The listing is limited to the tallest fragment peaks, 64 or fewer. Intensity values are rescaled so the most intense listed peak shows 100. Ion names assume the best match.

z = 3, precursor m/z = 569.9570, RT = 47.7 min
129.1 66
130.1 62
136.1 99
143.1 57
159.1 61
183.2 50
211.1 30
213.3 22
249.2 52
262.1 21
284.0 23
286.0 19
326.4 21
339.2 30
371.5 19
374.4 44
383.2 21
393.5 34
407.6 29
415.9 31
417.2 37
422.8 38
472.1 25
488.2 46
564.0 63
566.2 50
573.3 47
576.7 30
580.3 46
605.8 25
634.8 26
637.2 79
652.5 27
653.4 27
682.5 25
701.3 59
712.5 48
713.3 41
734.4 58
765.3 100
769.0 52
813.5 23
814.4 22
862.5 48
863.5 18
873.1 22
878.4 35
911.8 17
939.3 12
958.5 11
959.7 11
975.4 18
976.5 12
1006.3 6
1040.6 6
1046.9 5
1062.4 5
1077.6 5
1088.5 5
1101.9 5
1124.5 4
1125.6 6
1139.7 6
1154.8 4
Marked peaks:
262.1	b2
383.2	y6^2
415.9	b7^2
417.2	y3-H2O
472.1	b8^2
488.2	y8^2
564.0	p-H2O^3
566.2	y4
637.2	y5
765.3	y6
878.4	y7
958.5	y8-NH3
975.4	y8
976.5	y8 iso1
1124.5	b10-H2O
1125.6	b10-NH3
Possible peptides:
#1 NM[Oxidation]KELTPLQAMM[Oxidation]LR 0.65
#2 NM[Oxidation]KELTPLQAM[Oxidation]MLR 0.25

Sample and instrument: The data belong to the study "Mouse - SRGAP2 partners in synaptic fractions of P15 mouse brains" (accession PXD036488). The sample was sourced from Mus musculus. Recorded for this sample: strain: Swiss; material: brain synaptic membrane fraction; time: postnatal day 15; extract: co-immunoprecipitation, on-bead tryptic digest. Enzyme: trypsin. The instrument was Orbitrap Fusion, and the fragmentation method was HCD. Fragment m/z values are accurate only to about 0.5.